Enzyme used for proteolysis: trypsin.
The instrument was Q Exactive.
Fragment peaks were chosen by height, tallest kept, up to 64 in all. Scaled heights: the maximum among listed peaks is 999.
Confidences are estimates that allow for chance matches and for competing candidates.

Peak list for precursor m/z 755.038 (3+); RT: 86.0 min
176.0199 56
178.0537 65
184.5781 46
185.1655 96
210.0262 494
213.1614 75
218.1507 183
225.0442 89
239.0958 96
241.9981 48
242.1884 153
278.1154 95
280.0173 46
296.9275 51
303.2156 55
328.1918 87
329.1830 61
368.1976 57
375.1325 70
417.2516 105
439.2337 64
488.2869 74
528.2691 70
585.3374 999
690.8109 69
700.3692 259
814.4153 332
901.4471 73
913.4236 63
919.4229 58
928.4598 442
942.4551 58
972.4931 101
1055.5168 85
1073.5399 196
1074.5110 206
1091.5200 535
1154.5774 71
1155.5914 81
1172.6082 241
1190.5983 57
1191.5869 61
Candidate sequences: {"LKLGDMDQATVYNNDPAAQAK": "almost certain"}
Molecular formula: C96H155N27O34S; Theoretical neutral mass: 2262.0950 Da; Share of listed intensity explained: 72%; Bonds covered: 12 of 20; Neutral mass: 2262.092 Da
Peak assignments:
585.3374: y6
1091.5200: y10
928.4598: y9
814.4153: y8
700.3692: y7
1172.6082: b11
1074.5110: y10-NH3
1073.5399: b10
218.1507: y2
242.1884: b2
417.2516: y4
972.4931: b9
278.1154: internal YN
1055.5168: b10-H2O
1155.5914: b11-NH3
488.2869: y5
901.4471: b8
528.2691: b10-H2O++
439.2337: internal PAAQA
329.1830: y3-NH3
1190.5983: y11
368.1976: internal PAAQ